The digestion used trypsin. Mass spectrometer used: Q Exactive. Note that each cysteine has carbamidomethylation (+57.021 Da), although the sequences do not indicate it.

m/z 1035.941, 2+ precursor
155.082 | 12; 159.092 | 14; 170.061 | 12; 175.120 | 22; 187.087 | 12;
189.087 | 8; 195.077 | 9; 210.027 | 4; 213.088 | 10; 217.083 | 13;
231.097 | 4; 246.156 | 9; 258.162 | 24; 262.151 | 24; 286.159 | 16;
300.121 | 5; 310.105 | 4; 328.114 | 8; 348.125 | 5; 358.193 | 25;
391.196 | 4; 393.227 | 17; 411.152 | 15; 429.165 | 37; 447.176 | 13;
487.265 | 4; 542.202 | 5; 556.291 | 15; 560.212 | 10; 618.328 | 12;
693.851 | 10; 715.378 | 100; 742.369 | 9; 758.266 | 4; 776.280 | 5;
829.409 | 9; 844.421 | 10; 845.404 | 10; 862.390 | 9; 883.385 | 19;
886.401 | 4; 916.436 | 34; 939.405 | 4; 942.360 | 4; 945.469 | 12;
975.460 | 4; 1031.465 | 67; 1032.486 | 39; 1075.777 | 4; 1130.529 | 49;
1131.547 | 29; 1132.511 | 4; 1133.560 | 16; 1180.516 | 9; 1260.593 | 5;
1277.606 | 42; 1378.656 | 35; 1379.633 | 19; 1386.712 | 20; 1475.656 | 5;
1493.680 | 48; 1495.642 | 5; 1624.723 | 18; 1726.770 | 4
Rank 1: ETDTMDTFVDSSWYFAR (confidence 0.99)
Mods: none
Formula: C92H127N21O32S
Calculated mass: 2069.8677 Da
Explained intensity: 49%
Cleavages seen: 14 of 16
Neutral mass: 2069.867 Da
Order not fixed by the main ion series: E1-T2, D3-T4
Annotation: 175.120 -> y1 | 246.156 -> y2 | 393.227 -> y3 | 556.291 -> y4 | 742.369 -> y5 | 829.409 -> y6 | 916.436 -> y7 | 1031.465 -> y8 | 1130.529 -> y9 | 1277.606 -> y10 | 1378.656 -> y11 | 1493.680 -> y12 | 1624.723 -> y13 | 231.097 -> b2 | 447.176 -> b4 | 1260.593 -> y10-NH3 | 1475.656 -> y12-H2O | 213.088 -> b2-H2O | 328.114 -> b3-H2O | 429.165 -> b4-H2O | 560.212 -> b5-H2O | 776.280 -> b7-H2O | 189.087 -> int(TD-CO) | 217.083 -> int(TD) | 348.125 -> int(DTM) | 159.092 -> Imm-W